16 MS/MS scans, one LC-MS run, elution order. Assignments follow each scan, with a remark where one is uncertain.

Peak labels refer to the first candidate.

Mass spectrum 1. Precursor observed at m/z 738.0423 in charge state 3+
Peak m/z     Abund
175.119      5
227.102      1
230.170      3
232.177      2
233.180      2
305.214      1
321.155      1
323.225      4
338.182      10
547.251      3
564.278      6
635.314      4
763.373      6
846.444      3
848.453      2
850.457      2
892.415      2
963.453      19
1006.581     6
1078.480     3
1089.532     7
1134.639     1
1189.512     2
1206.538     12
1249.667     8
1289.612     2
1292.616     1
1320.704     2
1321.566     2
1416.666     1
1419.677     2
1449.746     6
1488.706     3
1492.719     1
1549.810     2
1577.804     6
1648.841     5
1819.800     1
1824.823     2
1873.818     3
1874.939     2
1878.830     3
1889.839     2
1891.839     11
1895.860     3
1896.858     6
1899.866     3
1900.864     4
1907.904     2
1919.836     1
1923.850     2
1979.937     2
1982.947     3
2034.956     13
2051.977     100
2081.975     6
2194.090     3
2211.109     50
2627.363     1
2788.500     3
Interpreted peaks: y1+ +R 175.12 | y2+ +Y 338.18 | y4+ +PE 564.28 | y5+ +A 635.31 | y6+ +Q 763.37 | y7+ +E 892.42 | y8+ +A 963.45 | y9+ +D 1078.48 | y10+ +Q 1206.54 | y11+ +D 1321.57 | b4+ 1006.58 | b5+ +Q 1134.64 | b6+ +D 1249.67 | b7+ +A 1320.70 | b8+ +E 1449.75 | b9+ +Q 1577.80 | b10+ +A 1648.84 | b12+ +PE 1874.94 | y2-NH3+ 321.16 | y4-NH3+ 547.25 | y10-NH3+ 1189.51 | a9+ 1549.81 | cleaved tag 305.21
Peptide call: [TMTpro]-N[Ammonia-loss]GK[TMTpro]DQDAEQAPEYR [more likely than not]

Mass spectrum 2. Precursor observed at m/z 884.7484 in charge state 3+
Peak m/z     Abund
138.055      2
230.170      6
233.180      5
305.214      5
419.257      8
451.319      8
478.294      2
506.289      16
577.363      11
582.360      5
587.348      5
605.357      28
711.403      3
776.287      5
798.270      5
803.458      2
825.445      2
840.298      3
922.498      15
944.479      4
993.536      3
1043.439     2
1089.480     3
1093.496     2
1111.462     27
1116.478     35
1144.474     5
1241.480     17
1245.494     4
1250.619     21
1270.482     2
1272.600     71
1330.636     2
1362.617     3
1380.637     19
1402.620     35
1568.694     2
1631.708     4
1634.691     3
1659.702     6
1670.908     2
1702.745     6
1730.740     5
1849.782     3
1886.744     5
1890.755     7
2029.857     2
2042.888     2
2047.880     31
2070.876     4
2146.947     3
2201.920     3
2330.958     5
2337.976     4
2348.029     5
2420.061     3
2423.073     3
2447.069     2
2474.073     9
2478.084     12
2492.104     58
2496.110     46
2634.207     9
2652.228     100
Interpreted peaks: y1+ +K[TMTpro] 451.32 | y2+ +M 582.36 | y3+ +E 711.40 | y4+ +N 825.45 | y5+ +P 922.50 | y6+ +A 993.54 | y8+ +PC[Carbamidomethyl] 1250.62 | y11+ +C[Carbamidomethyl]SD[Cation:Na] 1634.69 | y13+ +SQ 1849.78 | y15+ +PT 2047.88 | y16+ +V 2146.95 | b1+ +[TMTpro]-N 419.26 | b2+ +S 506.29 | b3+ +V 605.36 | b5+ +PT 803.46 | b10+ 1402.62 | b12+ +PC[Carbamidomethyl] 1659.70 | b13+ +A 1730.74 | b16+ +PNE 2070.88 | b17+ +M 2201.92 | y15-H2O+ 2029.86 | b3-H2O+ 587.35 | a2+ 478.29 | a3+ 577.36 | a12+ 1631.71 | a13+ 1702.75 | a16+ 2042.89 | p+ 2652.23 | cleaved tag 305.21
Peptide call: [TMTpro]-NSVPTSQC[Carbamidomethyl]SDPC[Carbamidomethyl]APNEMK[TMTpro] + a sodium ion in place of a proton (+21.982 Da) (site open) [highly likely]

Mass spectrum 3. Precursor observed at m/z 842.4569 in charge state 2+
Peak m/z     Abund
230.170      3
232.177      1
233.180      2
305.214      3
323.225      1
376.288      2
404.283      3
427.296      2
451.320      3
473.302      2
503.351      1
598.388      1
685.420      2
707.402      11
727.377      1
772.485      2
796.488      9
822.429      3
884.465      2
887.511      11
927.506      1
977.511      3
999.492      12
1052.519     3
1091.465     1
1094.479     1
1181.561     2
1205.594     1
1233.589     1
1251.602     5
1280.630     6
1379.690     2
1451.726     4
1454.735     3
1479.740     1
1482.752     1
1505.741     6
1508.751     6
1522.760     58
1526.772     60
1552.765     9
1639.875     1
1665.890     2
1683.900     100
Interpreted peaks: y1+ +K[TMTpro] 451.32 | y3+ +AY 685.42 | y6+ +TE[Cation:Na]D 1052.52 | y7+ +E 1181.56 | y8+ +V 1280.63 | b1+ +[TMTpro]-V 404.28 | b2+ +V 503.35 | b5+ +ETE[Cation:Na] 884.47 | b6+ +D 999.49 | b8+ +AY 1233.59 | a1+ 376.29 | a8+ 1205.59 | p+ 1683.90 | cleaved tag 305.21
Peptide call: [TMTpro]-VVETEDAYK[TMTpro], carrying a sodium ion in place of a proton (+21.982 Da) at an undetermined site [about even]

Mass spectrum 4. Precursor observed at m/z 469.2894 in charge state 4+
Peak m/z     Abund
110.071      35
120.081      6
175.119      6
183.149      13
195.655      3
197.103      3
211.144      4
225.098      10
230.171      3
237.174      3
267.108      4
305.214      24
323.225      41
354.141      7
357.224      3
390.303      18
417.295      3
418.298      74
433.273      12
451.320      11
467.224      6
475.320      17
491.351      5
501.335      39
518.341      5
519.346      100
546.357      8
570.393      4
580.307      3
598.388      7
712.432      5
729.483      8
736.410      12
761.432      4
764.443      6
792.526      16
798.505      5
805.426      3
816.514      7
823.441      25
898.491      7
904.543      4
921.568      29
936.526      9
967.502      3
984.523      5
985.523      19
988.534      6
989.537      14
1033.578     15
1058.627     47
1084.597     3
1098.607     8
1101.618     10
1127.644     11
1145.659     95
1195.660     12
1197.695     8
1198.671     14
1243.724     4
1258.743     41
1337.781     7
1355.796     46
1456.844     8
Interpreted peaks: -
Peptide call: not identified

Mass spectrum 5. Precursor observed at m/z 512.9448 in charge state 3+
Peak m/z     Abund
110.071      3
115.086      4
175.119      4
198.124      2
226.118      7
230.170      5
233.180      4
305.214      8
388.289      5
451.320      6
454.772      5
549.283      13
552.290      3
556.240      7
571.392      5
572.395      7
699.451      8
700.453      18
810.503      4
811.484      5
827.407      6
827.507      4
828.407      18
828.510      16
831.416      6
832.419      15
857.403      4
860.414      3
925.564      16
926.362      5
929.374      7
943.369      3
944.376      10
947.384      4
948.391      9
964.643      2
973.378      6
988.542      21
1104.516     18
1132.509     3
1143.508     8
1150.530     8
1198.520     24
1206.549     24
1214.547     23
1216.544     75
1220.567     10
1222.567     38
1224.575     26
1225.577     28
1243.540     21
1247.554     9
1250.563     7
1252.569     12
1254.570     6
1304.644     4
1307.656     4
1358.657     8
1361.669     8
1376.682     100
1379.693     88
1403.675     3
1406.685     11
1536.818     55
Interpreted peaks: -
Peptide call: not identified

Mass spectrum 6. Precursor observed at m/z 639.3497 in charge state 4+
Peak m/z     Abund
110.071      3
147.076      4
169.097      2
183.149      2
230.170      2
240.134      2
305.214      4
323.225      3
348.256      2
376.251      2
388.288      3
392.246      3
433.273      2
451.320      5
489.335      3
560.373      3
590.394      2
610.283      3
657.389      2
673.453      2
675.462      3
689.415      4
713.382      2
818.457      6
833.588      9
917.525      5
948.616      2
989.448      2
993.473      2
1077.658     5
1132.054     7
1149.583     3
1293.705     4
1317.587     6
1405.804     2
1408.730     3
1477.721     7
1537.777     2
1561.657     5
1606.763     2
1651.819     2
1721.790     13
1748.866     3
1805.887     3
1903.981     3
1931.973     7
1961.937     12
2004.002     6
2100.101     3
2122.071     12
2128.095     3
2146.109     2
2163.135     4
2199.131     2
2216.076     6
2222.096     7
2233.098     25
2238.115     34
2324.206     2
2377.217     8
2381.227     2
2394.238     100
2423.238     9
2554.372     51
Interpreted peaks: y1+ +K[TMTpro] 451.32 | y4+ +LIR 833.59 | y5+ +D 948.62 | y6+ +E 1077.66 | y9+ +NVD 1405.80 | y16+ 2163.14 | b1+ +[TMTpro]-S 392.25 | b4+ +PPA 657.39 | b8+ 1149.58 | b11+ +NVD 1477.72 | b12+ +E 1606.76 | b13+ +D 1721.79 | y2-NH3+ 590.39 | y16-NH3+ 2146.11 | p+ 2554.37 | cleaved tag 305.21
Peptide call: [TMTpro]-SPPAVQQDNVDEDLIRK[TMTpro] plus a sodium ion in place of a proton (+21.982 Da), site not determined [about even]

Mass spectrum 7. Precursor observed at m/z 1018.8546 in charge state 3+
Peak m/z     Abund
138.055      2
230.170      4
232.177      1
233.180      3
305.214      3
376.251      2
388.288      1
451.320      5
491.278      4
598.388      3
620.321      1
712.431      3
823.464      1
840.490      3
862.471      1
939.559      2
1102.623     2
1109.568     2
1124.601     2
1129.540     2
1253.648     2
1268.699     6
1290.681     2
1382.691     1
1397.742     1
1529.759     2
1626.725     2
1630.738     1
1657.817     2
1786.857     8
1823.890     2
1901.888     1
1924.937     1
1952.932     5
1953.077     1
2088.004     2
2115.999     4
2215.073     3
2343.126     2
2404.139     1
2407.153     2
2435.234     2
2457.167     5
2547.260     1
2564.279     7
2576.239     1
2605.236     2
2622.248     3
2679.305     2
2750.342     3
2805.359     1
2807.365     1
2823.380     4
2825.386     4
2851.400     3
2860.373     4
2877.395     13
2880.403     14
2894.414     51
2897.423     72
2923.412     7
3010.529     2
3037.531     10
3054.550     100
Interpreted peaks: y1+ +K[TMTpro] 451.32 | y2+ +F 598.39 | y3+ +N 712.43 | y4+ +Q 840.49 | y5+ +V 939.56 | y6+ +Y 1102.62 | y8+ +E[Cation:Na]E 1382.69 | y9+ +F 1529.76 | y10+ +Q 1657.82 | y11+ +E 1786.86 | y12+ +D 1901.89 | y14+ +TK[TMTpro] 2435.23 | y15+ +E 2564.28 | y16+ +D 2679.31 | b1+ +[TMTpro]-A 376.25 | b2+ +D 491.28 | b3+ +E 620.32 | b6+ +TK[TMTpro]D 1268.70 | b7+ +E 1397.74 | b10+ +QFE[Cation:Na] 1823.89 | b11+ +E 1952.93 | b12+ +Y 2116.00 | b13+ +V 2215.07 | b14+ +Q 2343.13 | b15+ +N 2457.17 | y4-NH3+ 823.46 | y15-NH3+ 2547.26 | a11+ 1924.94 | a12+ 2088.00 | p+ 3054.55 | cleaved tag 305.21
Peptide call: [TMTpro]-ADETK[TMTpro]DEQFEEYVQNFK[TMTpro] + a sodium ion in place of a proton (+21.982 Da) (site open) [highly likely]

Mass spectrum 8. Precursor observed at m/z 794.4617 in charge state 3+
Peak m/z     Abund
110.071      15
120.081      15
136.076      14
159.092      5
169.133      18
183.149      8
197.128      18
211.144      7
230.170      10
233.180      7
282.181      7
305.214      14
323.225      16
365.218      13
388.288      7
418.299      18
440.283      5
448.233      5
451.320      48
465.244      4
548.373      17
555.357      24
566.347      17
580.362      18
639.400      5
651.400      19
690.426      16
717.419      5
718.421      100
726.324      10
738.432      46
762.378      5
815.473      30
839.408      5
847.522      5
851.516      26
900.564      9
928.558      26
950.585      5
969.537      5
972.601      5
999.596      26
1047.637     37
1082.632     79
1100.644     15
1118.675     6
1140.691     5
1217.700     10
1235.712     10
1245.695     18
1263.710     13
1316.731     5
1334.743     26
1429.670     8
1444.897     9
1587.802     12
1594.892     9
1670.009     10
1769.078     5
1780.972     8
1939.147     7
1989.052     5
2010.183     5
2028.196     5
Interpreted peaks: y1+ +K[TMTpro] 451.32 | y2+ +E 580.36 | y3+ +A 651.40 | y4+ +S 738.43 | y5+ +I 851.52 | y6+ +V 950.59 | y7+ +P 1047.64 | y8+ +A 1118.68 | b1+ +[TMTpro]-I 418.30 | b2+ +H 555.36 | b4+ +FP[Oxidation] 815.47 | b5+ +L 928.56 | b6+ +A 999.60 | b7+ +T 1100.64 | b8+ +Y 1263.71 | b9+ +A 1334.74 | b7-H2O+ 1082.63 | b8-H2O+ 1245.70 | b9-H2O+ 1316.73 | a5+ 900.56 | a8+ 1235.71 | internal PV-CO 169.13 | internal PV 197.13 | Imm-H 110.07 | Imm-F 120.08 | Imm-Y 136.08 | cleaved tag 305.21
Peptide call: [TMTpro]-IHFP[Oxidation]LATYAPVISAEK[TMTpro] [less likely]; or [TMTpro]-IH[Oxidation]FPLATYAPVISAEK[TMTpro] [less likely]
The fragments leave the site open.

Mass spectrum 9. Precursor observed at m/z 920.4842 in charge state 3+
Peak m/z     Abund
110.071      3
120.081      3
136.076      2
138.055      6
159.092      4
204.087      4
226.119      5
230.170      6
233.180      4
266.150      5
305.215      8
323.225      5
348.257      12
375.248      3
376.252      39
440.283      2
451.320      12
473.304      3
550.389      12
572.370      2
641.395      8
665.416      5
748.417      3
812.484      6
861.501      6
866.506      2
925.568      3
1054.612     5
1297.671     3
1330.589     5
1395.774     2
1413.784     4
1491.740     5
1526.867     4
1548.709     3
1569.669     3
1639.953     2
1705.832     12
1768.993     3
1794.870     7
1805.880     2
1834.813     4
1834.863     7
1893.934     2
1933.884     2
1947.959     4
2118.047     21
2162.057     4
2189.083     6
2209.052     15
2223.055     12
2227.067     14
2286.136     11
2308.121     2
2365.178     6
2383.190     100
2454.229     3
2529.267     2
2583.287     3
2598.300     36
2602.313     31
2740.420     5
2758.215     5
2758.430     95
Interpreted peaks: y1+ +K[TMTpro] 451.32 | y2+ +V 550.39 | y3+ +D 665.42 | y4+ +F 812.48 | y5+ +L 925.57 | y6+ +E 1054.61 | y14+ 1794.87 | y15+ +V 1893.93 | b1+ +[TMTpro]-A 376.25 | b2+ +P 473.30 | b4+ +PA 641.40 | b7+ +PGA 866.51 | b14+ 1491.74 | b16+ +VD 1705.83 | b17+ +E 1834.86 | b18+ +L 1947.96 | a1+ 348.26 | internal APG 226.12 | internal PPA 266.15 | Imm-F 120.08 | cleaved tag 305.22
Peptide call: [TMTpro]-APPAPGAVSGSSGEVDELFDVK[TMTpro], carrying a sodium ion in place of a proton (+21.982 Da) at an undetermined site [highly likely]

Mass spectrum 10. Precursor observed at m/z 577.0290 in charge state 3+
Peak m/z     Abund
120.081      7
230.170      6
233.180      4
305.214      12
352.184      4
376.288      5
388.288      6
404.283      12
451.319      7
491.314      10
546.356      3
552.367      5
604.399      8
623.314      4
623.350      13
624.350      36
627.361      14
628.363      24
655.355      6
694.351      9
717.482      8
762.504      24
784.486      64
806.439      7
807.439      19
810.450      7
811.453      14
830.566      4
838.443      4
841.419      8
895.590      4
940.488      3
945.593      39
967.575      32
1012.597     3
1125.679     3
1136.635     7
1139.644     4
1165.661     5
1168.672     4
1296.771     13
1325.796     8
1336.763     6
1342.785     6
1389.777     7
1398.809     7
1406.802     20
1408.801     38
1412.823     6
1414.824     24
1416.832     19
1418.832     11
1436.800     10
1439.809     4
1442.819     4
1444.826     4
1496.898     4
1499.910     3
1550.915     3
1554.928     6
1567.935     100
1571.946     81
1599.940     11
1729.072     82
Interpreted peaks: y1+ +K[TMTpro] 451.32 | y2+ +T 552.37 | y4+ +PL 762.50 | y6+ +LD[Cation:Na] 1012.60 | y7+ +I 1125.68 | y9+ +SI 1325.80 | b1+ +[TMTpro]-V 404.28 | b2+ +S 491.31 | b3+ +I 604.40 | b4+ +I 717.48 | b5+ +L 830.57 | b6+ +D[Cation:Na] 967.58 | a1+ 376.29 | p+ 1729.07 | cleaved tag 305.21
Peptide call: [TMTpro]-VSIILDPLTK[TMTpro] + a sodium ion in place of a proton (+21.982 Da) (site open) [about even]

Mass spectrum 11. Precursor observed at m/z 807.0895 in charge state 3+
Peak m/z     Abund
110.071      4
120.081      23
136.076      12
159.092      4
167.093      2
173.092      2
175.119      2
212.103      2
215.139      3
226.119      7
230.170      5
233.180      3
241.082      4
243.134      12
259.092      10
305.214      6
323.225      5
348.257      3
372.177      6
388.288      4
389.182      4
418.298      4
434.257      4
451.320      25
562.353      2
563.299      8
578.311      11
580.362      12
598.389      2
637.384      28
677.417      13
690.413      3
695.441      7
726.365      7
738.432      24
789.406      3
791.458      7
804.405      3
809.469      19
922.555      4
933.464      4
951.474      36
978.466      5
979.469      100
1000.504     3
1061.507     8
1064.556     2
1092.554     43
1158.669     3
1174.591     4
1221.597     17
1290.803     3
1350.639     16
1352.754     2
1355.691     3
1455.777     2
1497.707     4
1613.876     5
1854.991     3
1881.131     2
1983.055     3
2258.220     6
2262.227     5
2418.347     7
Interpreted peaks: y1+ +K[TMTpro] 451.32 | y2+ +E 580.36 | y3+ +G 637.38 | y4+ +T 738.43 | y5+ +A 809.47 | y6+ +L 922.56 | b1+ +[TMTpro]-E 434.26 | b2+ +E 563.30 | b3+ +Y 726.37 | b6+ +N[Ammonia-loss]GV 979.47 | b7+ +I 1092.55 | b8+ +E 1221.60 | b9+ +E 1350.64 | b10+ +F 1497.71 | y2-H2O+ 562.35 | y5-H2O+ 791.46 | a6+ 951.47 | a7+ 1064.56 | internal AT 173.09 | internal IE-CO 215.14 | internal EE-H2O 241.08 | internal IE 243.13 | internal EE 259.09 | internal IEE 372.18 | Imm-F 120.08 | Imm-Y 136.08 | cleaved tag 305.21
Peptide call: [TMTpro]-EEYN[Ammonia-loss]GVIEEFLATGEK[TMTpro] [more likely than not]

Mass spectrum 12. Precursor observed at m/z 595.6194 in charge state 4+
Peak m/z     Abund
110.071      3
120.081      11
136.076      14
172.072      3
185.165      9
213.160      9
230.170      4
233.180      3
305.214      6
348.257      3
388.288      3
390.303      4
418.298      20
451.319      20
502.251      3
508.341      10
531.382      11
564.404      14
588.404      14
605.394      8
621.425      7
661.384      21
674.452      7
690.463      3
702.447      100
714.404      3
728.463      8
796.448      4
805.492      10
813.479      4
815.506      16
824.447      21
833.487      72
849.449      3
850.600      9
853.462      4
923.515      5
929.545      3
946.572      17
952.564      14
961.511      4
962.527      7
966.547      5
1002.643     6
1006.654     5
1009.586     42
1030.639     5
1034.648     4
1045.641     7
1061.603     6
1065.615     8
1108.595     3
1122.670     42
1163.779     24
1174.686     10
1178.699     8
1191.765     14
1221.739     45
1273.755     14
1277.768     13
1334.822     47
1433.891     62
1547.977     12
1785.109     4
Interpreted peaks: y1+ +K[TMTpro] 451.32 | y2+ +G 508.34 | y3+ +L 621.43 | y4+ +H[Carbamidomethyl] 815.51 | y5+ +H 952.56 | y6+ +G 1009.59 | y7+ +L 1122.67 | y8+ +V 1221.74 | y9+ +I 1334.82 | y10+ +V 1433.89 | b1+ +[TMTpro]-L 418.30 | b2+ +L 531.38 | b3+ +G 588.40 | b4+ +N 702.45 | b5+ +M 833.49 | b6+ +I 946.57 | b7+ +V 1045.64 | b6-NH3+ 929.55 | a1+ 390.30 | a4+ 674.45 | a5+ 805.49 | internal GN 172.07 | internal IV-CO 185.17 | internal IV 213.16 | internal LGHH[Carbamidomethyl] 502.25 | Imm-H 110.07 | cleaved tag 305.21
Peptide call: [TMTpro]-LLGNMIVIVLGHH[Carbamidomethyl]LGK[TMTpro] [more likely than not]

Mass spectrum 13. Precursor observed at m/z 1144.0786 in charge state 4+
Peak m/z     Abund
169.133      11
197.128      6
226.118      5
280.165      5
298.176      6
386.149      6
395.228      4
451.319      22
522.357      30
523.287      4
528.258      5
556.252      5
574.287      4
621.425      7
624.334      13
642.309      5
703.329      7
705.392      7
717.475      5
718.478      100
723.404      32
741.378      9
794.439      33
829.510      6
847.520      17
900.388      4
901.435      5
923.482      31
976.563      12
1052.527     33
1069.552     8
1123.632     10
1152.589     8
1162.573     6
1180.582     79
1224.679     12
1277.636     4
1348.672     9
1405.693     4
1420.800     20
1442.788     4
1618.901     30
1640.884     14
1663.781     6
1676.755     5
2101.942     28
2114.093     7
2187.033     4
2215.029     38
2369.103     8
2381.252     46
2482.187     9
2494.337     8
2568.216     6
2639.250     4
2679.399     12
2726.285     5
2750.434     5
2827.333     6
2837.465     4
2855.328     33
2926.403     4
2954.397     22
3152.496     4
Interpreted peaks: y1+ +K[TMTpro] 451.32 | y2+ +A 522.36 | y3+ +V 621.43 | y4+ +P 718.48 | y5+ +E 847.52 | y6+ +E 976.56 | y7+ +F 1123.63 | y8+ +T 1224.68 | y10+ +PV 1420.80 | y12+ +PT 1618.90 | y17+ 2114.09 | y20+ +PGL 2381.25 | y21+ +L 2494.34 | b2+ +[TMTpro]-SM 523.29 | b3+ +T 624.33 | b4+ +V 723.40 | b5+ +A 794.44 | b6+ +E 923.48 | b7+ +E 1052.53 | b8+ +Q 1180.58 | b9+ +P 1277.64 | b10+ +A 1348.67 | b11+ +G 1405.69 | y5-H2O+ 829.51 | b4-H2O+ 705.39 | b8-H2O+ 1162.57 | a8+ 1152.59 | internal VP-CO 169.13 | internal VP 197.13 | internal QP 226.12 | internal VPT-H2O 280.17 | internal VPT 298.18 | internal PAGC[Carbamidomethyl] 386.15 | internal VPTP 395.23 | internal PAGC[Carbamidomethyl]GL 556.25 | internal PVTFE 574.29 | internal PVTFEE 703.33
Peptide call: [TMTpro]-SMTVAEEQPAGC[Carbamidomethyl]GLSAGELPGLSASEVPTPVTFEEPVAK[TMTpro] and a sodium ion in place of a proton (+21.982 Da), position not fixed by the fragments [highly likely]

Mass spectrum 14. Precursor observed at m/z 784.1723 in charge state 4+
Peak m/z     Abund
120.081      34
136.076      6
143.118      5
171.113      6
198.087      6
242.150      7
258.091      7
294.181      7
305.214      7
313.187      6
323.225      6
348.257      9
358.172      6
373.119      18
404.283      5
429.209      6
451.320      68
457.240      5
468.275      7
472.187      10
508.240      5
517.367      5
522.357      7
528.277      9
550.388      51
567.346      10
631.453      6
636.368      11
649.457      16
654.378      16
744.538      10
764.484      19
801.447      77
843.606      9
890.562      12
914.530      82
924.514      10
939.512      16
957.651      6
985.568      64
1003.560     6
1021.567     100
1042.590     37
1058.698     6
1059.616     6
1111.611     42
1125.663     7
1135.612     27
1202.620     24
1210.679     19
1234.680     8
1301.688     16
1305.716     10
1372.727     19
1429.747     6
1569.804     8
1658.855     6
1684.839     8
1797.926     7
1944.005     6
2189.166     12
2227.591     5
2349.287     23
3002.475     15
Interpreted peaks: y1+ +K[TMTpro] 451.32 | y2+ +V 550.39 | y3+ +V 649.46 | y4+ +D 764.48 | y5+ +C[Carbamidomethyl] 924.51 | y6+ +P 1021.57 | y7+ +N 1135.61 | y8+ +V 1234.68 | y9+ +A 1305.72 | b1+ +[TMTpro]-Y 468.28 | b2+ +V 567.35 | b3+ +S 654.38 | b4+ +F 801.45 | b5+ +L 914.53 | b6+ +A 985.57 | b7+ +G 1042.59 | b8+ +C[Carbamidomethyl] 1202.62 | b9+ +V 1301.69 | b10+ +A 1372.73 | b11+ +G 1429.75 | b14+ +SAA 1658.86 | y6-H2O+ 1003.56 | b3-H2O+ 636.37 | b13-H2O+ 1569.80 | internal VA-CO 143.12 | internal VA 171.11 | internal LAG 242.15 | internal PC[Carbamidomethyl] 258.09 | internal AAAV 313.19 | internal PC[Carbamidomethyl]D 373.12 | internal PC[Carbamidomethyl]DV 472.19 | Imm-F 120.08 | Imm-Y 136.08 | cleaved tag 305.21
Peptide call: [TMTpro]-YVSFLAGC[Carbamidomethyl]VAGSAAAVAVNPC[Carbamidomethyl]DVVK[TMTpro] [almost certain]
Monoisotopic mass: 3132.6597 Da | Mass error: +0.1 ppm

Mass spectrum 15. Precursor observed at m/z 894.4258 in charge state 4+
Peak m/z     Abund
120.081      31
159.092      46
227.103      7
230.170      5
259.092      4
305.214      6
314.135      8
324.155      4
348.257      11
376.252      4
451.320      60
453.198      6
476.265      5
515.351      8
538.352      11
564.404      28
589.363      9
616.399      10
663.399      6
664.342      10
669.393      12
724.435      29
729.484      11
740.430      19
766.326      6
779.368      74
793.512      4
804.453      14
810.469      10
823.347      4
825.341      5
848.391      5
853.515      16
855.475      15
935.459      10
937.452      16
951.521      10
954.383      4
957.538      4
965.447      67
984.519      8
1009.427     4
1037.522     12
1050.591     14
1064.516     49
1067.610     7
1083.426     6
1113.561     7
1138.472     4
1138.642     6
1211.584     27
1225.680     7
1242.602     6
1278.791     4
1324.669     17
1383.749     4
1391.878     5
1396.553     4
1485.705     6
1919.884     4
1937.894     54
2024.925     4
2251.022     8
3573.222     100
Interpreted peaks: y1+ +K[TMTpro] 451.32 | y2+ +L 564.40 | y3+ +C[Carbamidomethyl] 724.44 | y4+ +M 855.48 | y5+ +E 984.52 | y6+ +E 1113.56 | y7+ +E 1242.60 | y9+ +GW 1485.71 | y13+ 1937.89 | y14+ +S 2024.93 | y16+ +PE 2251.02 | b1+ +[TMTpro]-A 376.25 | b4+ +C[Carbamidomethyl]GA 664.34 | b5+ +D 779.37 | b6+ +W 965.45 | b7+ +V 1064.52 | b8+ +F 1211.58 | b9+ +L 1324.67 | y13-H2O+ 1919.88 | a1+ 348.26 | a6+ 937.45 | internal PE 227.10 | internal EE 259.09 | internal PES 314.14 | internal PPE 324.16 | internal PPEE 453.20 | Imm-F 120.08 | Imm-W 159.09 | cleaved tag 305.21
Peptide call: [TMTpro]-AC[Carbamidomethyl]GADWVFLPESPPEEGWEEEMC[Carbamidomethyl]LK[TMTpro] [almost certain]
Monoisotopic mass: 3573.6752 Da | Mass error: -0.3 ppm

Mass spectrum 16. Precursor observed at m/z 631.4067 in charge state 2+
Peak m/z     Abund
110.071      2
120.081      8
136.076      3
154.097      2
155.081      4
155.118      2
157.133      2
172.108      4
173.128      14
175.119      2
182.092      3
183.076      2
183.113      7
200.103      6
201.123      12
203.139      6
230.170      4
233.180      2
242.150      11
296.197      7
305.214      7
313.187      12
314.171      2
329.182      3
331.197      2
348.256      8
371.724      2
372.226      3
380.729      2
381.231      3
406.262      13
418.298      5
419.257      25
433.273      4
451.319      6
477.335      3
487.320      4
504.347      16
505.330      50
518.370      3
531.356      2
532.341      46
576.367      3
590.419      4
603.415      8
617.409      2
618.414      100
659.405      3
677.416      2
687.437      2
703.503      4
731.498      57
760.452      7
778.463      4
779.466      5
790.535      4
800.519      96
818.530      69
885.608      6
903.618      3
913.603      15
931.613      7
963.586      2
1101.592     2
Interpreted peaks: y2+ +AL 203.14 | y3+ +Q 331.20 | b1+ +[TMTpro]-T 406.26 | b2+ +V 505.33 | b3+ +L 618.41 | b4+ +L 731.50 | b5+ +S 818.53 | b6+ +I 931.61 | y3-H2O+ 313.19 | y3-NH3+ 314.17 | b2-H2O+ 487.32 | b5-H2O+ 800.52 | b6-H2O+ 913.60 | a2+ 477.34 | a3+ 590.42 | a4+ 703.50 | a5+ 790.54 | a6+ 903.62 | internal QA-CO 172.11 | internal LS-CO 173.13 | internal LS-H2O 183.11 | internal QA 200.10 | internal LS 201.12 | internal IQ 242.15 | internal SIQ 329.18 | cleaved tag 305.21
Peptide call: [TMTpro]-TVLLSIQAL [about even]; or [TMTpro]-TVLLSLQAL [about even]
The sequence fits with Ile and with Leu.

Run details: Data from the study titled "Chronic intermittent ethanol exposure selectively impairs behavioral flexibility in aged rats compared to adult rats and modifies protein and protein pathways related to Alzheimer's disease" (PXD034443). The sample originates from Rattus norvegicus. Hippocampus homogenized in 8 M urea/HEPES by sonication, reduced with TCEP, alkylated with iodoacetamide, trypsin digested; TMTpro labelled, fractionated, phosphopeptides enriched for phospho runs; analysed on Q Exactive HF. Conditions of this sample: material: hippocampus; time: aged (70 weeks old at start); tmt mix: ethanol gavage and water gavage rats; fraction: 18. Protease: trypsin. Spectrometer: Q Exactive HF.